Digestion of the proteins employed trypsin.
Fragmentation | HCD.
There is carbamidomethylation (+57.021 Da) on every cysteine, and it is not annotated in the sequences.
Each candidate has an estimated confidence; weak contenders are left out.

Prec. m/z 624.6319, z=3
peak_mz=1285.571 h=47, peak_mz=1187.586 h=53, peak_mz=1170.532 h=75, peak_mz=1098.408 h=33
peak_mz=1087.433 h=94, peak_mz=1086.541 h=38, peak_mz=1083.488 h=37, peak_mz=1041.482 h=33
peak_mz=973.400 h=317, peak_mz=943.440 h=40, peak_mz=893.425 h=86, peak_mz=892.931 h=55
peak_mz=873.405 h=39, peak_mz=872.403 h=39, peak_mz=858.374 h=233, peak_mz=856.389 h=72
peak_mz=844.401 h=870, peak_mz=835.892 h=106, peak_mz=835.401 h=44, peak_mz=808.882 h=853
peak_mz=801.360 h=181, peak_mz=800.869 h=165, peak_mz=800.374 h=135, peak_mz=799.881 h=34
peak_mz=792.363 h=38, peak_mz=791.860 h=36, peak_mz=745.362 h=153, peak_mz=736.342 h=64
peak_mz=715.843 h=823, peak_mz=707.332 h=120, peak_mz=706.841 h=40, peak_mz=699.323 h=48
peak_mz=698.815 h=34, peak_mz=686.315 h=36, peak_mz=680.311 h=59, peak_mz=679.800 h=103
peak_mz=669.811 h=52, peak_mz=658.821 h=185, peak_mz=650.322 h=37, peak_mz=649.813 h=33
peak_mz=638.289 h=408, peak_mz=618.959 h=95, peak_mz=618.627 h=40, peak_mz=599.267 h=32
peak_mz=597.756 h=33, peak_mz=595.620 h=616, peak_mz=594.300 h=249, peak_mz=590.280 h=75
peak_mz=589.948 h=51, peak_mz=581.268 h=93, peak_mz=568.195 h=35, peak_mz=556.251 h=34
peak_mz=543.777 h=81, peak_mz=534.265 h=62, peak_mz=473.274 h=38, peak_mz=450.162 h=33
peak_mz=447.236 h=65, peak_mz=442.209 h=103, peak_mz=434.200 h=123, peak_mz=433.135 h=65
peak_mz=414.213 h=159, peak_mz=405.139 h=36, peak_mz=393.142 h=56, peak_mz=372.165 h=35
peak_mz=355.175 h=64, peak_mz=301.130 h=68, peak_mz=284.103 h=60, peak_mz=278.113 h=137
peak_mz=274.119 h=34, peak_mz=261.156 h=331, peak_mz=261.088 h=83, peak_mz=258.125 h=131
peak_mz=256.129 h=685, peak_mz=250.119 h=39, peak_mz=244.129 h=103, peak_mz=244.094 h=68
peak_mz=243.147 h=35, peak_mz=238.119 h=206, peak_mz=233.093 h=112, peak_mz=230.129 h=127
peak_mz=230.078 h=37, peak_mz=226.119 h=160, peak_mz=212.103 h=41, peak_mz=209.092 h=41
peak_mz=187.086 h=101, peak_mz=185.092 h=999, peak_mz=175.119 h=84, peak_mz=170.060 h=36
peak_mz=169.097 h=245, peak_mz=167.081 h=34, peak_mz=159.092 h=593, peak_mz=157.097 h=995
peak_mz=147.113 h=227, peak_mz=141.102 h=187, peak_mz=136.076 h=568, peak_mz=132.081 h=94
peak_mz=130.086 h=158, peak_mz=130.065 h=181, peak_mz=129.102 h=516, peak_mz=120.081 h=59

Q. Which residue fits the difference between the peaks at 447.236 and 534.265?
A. The peaks are 87.029 apart, matching serine (S) with residue mass 87.032.

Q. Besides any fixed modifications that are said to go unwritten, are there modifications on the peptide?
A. Nope.

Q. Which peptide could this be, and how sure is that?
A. SPAWNETGRQPNSWNK
Assignment confidence: confident, 99%
Alternatives: none close

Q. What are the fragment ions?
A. 147.113 [y1]; 261.156 [y2]; 447.236 [y3]; 534.265 [y4]; 745.362 [y6]; 1086.541 [y9]; 543.777 [y9++]; 1187.586 [y10]; 594.300 [y10++]; 658.821 [y11++]; 715.843 [y12++]; 808.882 [y13++]; 844.401 [y14++]; 892.931 [y15++]; 595.620 [y15+++]; 185.092 [b2]; 256.129 [b3]; 442.209 [b4]; 556.251 [b5]; 669.811 [b12++]; 129.102 [y1-H2O]; 130.086 [y1-NH3]; 243.147 [y2-H2O]; 244.129 [y2-NH3]; 856.389 [y7-NH3]; 649.813 [y11-H2O++]; 706.841 [y12-H2O++]; 707.332 [y12-NH3++]; 799.881 [y13-H2O++]; 800.374 [y13-NH3++]; 835.401 [y14-H2O++]; 835.892 [y14-NH3++]; 167.081 [b2-H2O]; 238.119 [b3-H2O]; 157.097 [a2]; 414.213 [a4]; 618.627 [prec-H2O+++]; 618.959 [prec-NH3+++]; 141.102 [int PA-CO]; 169.097 [int PA]; 212.103 [int PN]; 226.119 [int QP]; 230.129 [int AW-CO]; 244.094 [int NE]; 258.125 [int AW]; 274.119 [int SW]; 301.130 [int WN]; 355.175 [int PAW]; 372.165 [int AWN]; 159.092 [W immonium]; 800.869 [y13-NH3++ isotope]; 893.425 [y15++ isotope]